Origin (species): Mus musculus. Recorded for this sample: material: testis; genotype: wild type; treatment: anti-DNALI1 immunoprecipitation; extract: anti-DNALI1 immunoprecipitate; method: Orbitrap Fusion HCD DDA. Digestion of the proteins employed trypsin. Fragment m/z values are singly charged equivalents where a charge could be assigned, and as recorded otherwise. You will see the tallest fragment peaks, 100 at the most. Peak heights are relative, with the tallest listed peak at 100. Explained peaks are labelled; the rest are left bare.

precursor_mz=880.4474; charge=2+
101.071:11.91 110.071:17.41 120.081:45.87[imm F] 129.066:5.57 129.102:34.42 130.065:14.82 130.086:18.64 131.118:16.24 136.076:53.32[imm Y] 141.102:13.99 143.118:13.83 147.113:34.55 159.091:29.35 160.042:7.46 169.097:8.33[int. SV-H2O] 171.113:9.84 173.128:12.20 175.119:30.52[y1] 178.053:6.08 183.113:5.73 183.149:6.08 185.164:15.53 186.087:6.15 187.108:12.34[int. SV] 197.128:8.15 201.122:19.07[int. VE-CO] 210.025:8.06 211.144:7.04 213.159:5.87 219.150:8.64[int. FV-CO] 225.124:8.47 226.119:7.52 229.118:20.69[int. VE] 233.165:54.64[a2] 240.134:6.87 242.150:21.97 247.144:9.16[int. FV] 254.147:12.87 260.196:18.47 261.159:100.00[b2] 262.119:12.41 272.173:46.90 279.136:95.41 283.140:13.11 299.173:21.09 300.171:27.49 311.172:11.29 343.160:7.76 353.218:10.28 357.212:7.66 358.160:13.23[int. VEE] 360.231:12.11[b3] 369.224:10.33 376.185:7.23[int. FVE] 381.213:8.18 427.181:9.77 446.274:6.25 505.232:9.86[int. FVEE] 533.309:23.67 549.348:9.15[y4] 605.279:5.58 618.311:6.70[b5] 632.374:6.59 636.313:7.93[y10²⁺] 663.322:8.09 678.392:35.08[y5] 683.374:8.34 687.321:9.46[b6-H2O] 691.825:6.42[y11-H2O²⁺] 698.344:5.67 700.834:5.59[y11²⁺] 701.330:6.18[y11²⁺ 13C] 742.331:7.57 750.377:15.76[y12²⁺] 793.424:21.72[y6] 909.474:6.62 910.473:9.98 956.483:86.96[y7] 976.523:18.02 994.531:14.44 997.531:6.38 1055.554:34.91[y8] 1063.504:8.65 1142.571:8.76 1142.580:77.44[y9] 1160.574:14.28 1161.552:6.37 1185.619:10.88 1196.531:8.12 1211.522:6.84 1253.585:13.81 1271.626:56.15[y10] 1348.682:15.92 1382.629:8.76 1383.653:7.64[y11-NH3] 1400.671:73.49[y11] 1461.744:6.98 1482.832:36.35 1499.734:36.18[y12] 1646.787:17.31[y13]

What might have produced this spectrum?
* IFVEESVYDEFVKR (0.99)

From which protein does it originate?
Aldehyde dehydrogenase 1A1 (Aldh1a1, P24549), residues 309 to 322.